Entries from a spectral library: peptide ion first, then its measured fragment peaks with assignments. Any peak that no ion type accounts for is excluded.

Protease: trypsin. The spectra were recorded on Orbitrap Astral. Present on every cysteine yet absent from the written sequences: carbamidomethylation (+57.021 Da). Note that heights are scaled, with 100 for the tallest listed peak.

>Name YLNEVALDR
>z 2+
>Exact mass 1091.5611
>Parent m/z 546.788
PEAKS
  136.075|100.0 = imm(Y)
  175.119|20.8 = y1
  216.097|5.7 = int NE-CO
  244.093|11.9 = int NE
  249.159|82.6 = a2
  277.154|20.5 = b2
  343.161|6.9 = int NEV
  391.197|6.4 = b3
  403.230|7.0 = y3
  474.266|38.7 = y4
  520.240|5.1 = b4
  573.334|20.9 = y5
  702.376|28.1 = y6
  799.393|5.5 = y7-NH3
  816.420|92.8 = y7
  929.503|8.1 = y8
How sure: 0.99

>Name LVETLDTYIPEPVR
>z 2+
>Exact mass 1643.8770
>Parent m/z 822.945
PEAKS
  175.119|28.8 = y1
  185.165|71.1 = a2
  213.159|38.3 = b2
  371.240|26.5 = y3
  597.334|100.0 = y5
  710.417|31.1 = y6
  873.482|22.5 = y7
  974.529|31.8 = y8
  1089.558|64.6 = y9
  1202.642|27.1 = y10
  1303.686|21.6 = y11
  1304.689|25.9 = y11 isotope
How sure: 0.99

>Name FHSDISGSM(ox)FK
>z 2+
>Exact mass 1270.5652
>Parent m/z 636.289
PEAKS
  110.071|17.1 = imm(H)
  120.081|11.1 = imm(F)
  129.102|12.0 = y1-H2O
  257.139|27.6 = a2
  285.134|100.0 = b2
  372.166|10.8 = b3
  530.757|16.2 = y10-CH4SO++
  553.750|15.3 = y10-H2O++
  562.755|23.4 = y10++
  608.302|11.4 = y6-CH4SO
  627.284|14.7 = p-H2O++
  672.302|10.5 = y6
  785.384|9.8 = y7
  836.413|11.2 = y8-CH4SO
  900.413|10.6 = y8
  923.446|44.6 = y9-CH4SO
  987.444|34.2 = y9
How sure: 0.99

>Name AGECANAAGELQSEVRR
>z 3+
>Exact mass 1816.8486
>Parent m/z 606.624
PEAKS
  129.066|27.7 = b2
  133.043|10.9 = imm(C(cam))
  175.119|9.4 = y1
  187.071|16.2 = int GE
  230.113|7.9 = a3
  258.108|15.6 = b3
  347.102|10.9 = int GEC
  418.139|7.9 = b4
  444.256|7.9 = y7++
  537.288|44.2 = y9++
  572.806|40.7 = y10++
  608.325|44.6 = y11++
  656.834|9.4 = y12-NH3++
  665.346|87.5 = y12++
  692.351|11.5 = y13-NH3++
  700.865|100.0 = y13++
  772.365|12.3 = y14-NH3++
  780.878|72.8 = y14++
  836.394|8.9 = y15-H2O++
  845.400|14.9 = y15++
  873.912|13.7 = y16++
How sure: 0.95